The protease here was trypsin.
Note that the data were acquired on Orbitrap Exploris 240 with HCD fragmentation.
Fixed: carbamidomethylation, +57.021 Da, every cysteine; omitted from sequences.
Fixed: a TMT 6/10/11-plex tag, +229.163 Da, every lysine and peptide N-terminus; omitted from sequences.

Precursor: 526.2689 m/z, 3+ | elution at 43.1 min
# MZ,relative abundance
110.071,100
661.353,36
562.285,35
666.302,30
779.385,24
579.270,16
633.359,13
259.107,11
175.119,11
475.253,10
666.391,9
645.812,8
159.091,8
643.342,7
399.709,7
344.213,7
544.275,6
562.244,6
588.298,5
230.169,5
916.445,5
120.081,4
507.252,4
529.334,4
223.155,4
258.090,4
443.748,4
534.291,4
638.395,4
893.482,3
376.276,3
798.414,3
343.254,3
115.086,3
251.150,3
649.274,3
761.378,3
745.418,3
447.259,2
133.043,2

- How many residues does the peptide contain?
  Its length is 11 residues.

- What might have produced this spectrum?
  1. NMSVHLSPCFR: 0.99

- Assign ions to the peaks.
  175.12: y1
579.27: y4
666.30: y5
779.39: y6
916.45: y7
344.21: b1
475.25: b2
562.29: b3
661.35: b4
798.41: b5
399.71: b5^2+
562.24: y4-17
649.27: y5-17
761.38: y6-18
544.28: b3-18
643.34: b4-18
893.48: b6-18
447.26: a2
534.29: a3
633.36: a4
223.16: internal-HL-28
251.15: internal-HL
258.09: internal-PC
110.07: imm H
120.08: imm F
133.04: imm C(cam)
230.17: tag ion

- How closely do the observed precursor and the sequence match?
  theoretical_mz=526.2690; error=-0.3 ppm.

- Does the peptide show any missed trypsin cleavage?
  It has none.